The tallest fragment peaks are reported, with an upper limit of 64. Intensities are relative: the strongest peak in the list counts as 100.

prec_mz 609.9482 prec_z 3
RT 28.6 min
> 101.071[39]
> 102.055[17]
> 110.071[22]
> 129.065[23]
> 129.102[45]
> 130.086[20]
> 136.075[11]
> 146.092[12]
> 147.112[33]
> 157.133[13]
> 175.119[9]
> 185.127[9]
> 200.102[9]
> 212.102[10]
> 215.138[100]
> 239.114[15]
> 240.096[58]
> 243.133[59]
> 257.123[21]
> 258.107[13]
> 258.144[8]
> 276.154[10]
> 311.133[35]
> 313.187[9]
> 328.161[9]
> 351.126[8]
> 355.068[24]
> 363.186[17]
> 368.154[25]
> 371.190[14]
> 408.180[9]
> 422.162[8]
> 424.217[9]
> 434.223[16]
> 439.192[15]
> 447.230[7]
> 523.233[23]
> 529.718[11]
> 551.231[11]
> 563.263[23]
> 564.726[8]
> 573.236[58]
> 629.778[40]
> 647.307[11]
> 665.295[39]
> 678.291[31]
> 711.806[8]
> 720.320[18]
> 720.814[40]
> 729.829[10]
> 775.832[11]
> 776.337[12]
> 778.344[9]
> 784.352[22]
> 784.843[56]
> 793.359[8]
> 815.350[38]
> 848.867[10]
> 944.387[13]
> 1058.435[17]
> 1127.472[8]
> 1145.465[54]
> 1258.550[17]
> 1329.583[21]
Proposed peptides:
* IEQQALSNEHDEASEK: 0.99
Molecular formula: C74H118N22O32 | Bond coverage: 14 of 15 | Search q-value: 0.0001 | Protein match: Chaperone protein ClpB (clpB, Q9KU18) | Residues: 424-439 | Organism: Vibrio cholerae
Peaks accounted for:
  215.138 a2
  243.133 b2
  573.236 y10^2+
  240.096 int(EQ-H2O)
  784.843 y14-NH3^2+
  1145.465 y10
  129.102 y1-H2O
  629.778 y11^2+
  720.814 y13-NH3^2+
  665.295 y12^2+
  101.071 imm(Q)
  815.350 y7
  147.112 y1
  678.291 y6
  563.263 y5
  110.071 imm(H)
  784.352 y14-H2O^2+
  257.123 int(QQ)
  1329.583 y12
  130.086 y1-NH3
  720.320 y13-H2O^2+
  102.055 imm(E)
  1058.435 y9
  363.186 y3
  1258.550 y11
  434.223 y4
  371.190 b3
  157.133 int(AL-CO)
  258.107 int(EQ)
  944.387 y8
  529.718 y9^2+
  276.154 y2
  848.867 y15-H2O^2+
  408.180 y7^2+
  185.127 int(AL)
  200.102 int(QA)
  313.187 int(QAL)
  328.161 int(QQA)
  258.144 y2-H2O
  564.726 y10-NH3^2+
  793.359 y14^2+

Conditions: The sample was prepared from Vibrio cholerae O1 biovar El Tor str. N16961. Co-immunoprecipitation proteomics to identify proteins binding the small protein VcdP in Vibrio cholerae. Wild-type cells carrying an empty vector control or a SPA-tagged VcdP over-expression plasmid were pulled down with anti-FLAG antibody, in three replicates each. Anti-FLAG co-immunoprecipitation from mid-log LB cultures; SP3 cleanup, reduction, alkylation, trypsin digestion; nanoLC on Acclaim PepMap C18 (50 cm) coupled to Q Exactive Plus; Proteome Discoverer SequestHT search. Sample details: material: cell lysate immunoprecipitate; genotype: wild type with SPA-tagged vcdP over-expression plasmid; treatment: anti-FLAG pull-down; medium: LB; time: mid-log phase. The protease here was trypsin. Fragment spectra were generated by HCD and measured on Q Exactive Plus.